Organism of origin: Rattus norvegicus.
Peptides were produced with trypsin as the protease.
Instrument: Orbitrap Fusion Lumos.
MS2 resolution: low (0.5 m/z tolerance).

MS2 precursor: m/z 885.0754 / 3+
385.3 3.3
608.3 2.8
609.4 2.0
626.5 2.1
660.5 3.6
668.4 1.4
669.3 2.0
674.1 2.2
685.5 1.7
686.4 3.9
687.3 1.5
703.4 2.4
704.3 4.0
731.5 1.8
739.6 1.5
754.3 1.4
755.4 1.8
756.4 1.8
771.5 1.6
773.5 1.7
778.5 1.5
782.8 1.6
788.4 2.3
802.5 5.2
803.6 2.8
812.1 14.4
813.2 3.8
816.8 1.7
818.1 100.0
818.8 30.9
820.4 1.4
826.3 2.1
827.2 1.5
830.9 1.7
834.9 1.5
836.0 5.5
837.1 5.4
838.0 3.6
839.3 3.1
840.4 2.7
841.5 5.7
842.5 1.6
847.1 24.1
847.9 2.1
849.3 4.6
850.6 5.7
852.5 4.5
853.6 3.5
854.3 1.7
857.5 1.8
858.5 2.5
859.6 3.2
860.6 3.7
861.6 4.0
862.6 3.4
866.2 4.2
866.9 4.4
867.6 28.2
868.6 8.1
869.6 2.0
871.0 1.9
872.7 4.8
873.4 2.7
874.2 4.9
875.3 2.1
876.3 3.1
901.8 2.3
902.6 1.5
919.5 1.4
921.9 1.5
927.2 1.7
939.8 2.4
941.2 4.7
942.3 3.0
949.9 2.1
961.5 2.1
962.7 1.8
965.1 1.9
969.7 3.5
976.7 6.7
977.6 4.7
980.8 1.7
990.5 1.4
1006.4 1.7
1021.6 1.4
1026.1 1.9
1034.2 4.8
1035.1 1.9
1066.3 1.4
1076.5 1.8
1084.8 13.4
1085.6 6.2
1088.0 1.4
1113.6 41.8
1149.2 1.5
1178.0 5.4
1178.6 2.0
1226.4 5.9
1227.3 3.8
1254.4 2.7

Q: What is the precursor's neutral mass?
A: It comes to 2652.204 Da, via (m/z − 1.00728) × 3.

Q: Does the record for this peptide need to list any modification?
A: None to report.

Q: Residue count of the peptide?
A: 26 residues.

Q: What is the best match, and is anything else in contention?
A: DSPGETDAFGNSEGKEMVAAGDNKVK - very high, 99%

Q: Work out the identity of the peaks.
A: 818.1: y24 3+ | 867.6: y17 2+ | 847.1: y25 3+ | 1084.8: y21 2+ | 976.7: y19 2+ | 1226.4: y24 2+ | 802.5: y8 | 1034.2: y20 2+ | 941.2: y18 2+ | 660.5: y6 | 803.6: y8 isotope | 1178.6: b12

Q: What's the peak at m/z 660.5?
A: At m/z 660.5: y6, corresponding to the last 6 residues (GDNKVK), charge 1+.